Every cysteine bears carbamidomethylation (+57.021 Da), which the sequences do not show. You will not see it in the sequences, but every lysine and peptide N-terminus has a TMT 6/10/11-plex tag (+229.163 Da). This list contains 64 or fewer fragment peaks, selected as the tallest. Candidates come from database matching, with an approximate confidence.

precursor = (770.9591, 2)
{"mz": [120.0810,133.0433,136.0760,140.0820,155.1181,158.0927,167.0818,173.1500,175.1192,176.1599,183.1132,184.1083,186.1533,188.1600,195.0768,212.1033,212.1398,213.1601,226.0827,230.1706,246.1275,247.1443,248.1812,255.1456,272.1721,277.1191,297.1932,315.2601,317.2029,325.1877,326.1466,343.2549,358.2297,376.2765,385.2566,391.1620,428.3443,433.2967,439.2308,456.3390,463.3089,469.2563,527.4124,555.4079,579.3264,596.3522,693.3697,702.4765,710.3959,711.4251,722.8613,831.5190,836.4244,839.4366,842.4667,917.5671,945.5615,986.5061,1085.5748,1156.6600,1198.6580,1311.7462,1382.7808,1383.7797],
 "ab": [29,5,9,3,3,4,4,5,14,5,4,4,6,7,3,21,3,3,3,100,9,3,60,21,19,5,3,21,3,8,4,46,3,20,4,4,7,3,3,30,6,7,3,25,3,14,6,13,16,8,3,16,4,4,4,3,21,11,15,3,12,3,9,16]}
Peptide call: LIVFENPNIPR [near certain]
Modifications: only the fixed ones
Error: +3.9 ppm
Matched intensity: 70%
Bonds covered: 9 of 10
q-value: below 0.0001
Organism: Mus musculus
Observed mass: 1539.904 Da
Residues whose order the peaks leave open: P7-N8
Interpreted peaks: 230.1706 intact tag | 343.2549 b1 | 456.3390 b2 | 120.0810 immonium F | 555.4079 b3 | 212.1033 internal-NP | 315.2601 a1 | 255.1456 y2-NH3 | 945.5615 b6 | 272.1721 y2 | 831.5190 b5 | 710.3959 y6 | 1085.5748 y9 | 175.1192 y1 | 596.3522 y5 | 702.4765 b4 | 1198.6580 y10 | 986.5061 y8 | 325.1877 internal-PNI | 428.3443 a2 | 693.3697 y6-NH3 | 277.1191 internal-FE | 391.1620 internal-FEN | 184.1083 internal-NP-CO | 326.1466 internal-NPN | 385.2566 y3 | 839.4366 y7 | 158.0927 y1-NH3 | 1156.6600 b8 | 579.3264 y5-NH3 | 917.5671 a6 | 247.1443 internal-VF | 439.2308 internal-NPNI | 213.1601 internal-IV | 527.4124 a3

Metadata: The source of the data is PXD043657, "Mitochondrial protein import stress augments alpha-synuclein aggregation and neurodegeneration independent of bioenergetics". The material is from Mus musculus. Triton X-100 insoluble spinal cord fraction, EasyPep trypsin/Lys-C digestion, TMT labelling, pooled, high-pH reversed-phase fractionation into 8 fractions, 135 min nanoLC gradient, Orbitrap Fusion Lumos, MS2 at 50k resolution. The sample: material: spinal cord, Triton X-100 insoluble fraction; extract: 0.5% Triton X-100 insoluble fraction. Digest: trypsin. Instrument used: Orbitrap Fusion Lumos.